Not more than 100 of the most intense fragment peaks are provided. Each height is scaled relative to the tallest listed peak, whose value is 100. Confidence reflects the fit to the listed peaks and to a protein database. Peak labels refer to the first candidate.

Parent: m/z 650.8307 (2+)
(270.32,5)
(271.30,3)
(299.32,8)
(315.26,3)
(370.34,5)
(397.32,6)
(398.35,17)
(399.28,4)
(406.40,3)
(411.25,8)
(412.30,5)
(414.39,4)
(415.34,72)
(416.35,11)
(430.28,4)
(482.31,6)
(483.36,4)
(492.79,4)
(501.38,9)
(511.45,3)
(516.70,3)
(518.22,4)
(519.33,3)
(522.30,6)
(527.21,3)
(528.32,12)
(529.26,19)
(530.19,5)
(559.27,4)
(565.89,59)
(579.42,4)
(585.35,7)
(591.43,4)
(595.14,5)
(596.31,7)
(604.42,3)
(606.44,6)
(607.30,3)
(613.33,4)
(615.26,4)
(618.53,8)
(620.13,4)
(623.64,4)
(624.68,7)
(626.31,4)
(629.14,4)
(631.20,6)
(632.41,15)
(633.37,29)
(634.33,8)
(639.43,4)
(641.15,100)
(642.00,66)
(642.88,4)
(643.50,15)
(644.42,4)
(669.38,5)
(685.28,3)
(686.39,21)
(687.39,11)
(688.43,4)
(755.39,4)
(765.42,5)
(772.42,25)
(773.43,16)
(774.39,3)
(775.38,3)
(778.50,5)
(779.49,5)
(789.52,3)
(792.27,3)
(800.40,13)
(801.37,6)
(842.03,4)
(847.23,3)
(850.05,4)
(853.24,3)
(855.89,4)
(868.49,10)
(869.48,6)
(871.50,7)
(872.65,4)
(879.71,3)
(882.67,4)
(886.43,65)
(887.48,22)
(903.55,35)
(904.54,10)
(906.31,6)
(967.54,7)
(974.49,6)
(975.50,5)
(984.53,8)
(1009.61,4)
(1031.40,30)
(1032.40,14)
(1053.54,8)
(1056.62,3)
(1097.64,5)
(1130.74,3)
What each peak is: {"b3": 270.32, "a4": 299.32, "a5": 370.34, "y4-H2O": 397.32, "b5": 398.35, "b5 isotope": 399.28, "y4": 415.34, "y4 isotope": 416.35, "a6": 501.38, "y5": 528.32, "b6": 529.26, "b6 isotope": 530.19, "y11^2+": 565.89, "y6": 643.50, "y6 isotope": 644.42, "y7": 772.42, "b9-H2O": 868.49, "b9-H2O isotope": 869.48, "b9": 886.43, "b9 isotope": 887.48, "y8": 903.55, "y8 isotope": 904.54, "y9": 974.49, "y10": 1031.40, "y10 isotope": 1032.40, "b11": 1097.64, "y11": 1130.74}
ID: GLVGAMEDLPNGK, very high, 99%
Modifications: none
Monoisotopic mass: 1299.6493 Da
Bond coverage: 9 of 12
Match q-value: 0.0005
Precursor neutral mass: 1299.647 Da

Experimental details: The study covers Bathymodiolus thermophilus and Bathymodiolus azoricus. Sample details: material: gill tissue. Enzyme used for proteolysis: trypsin. Fragments were measured at unit resolution, so match them within 0.5 m/z.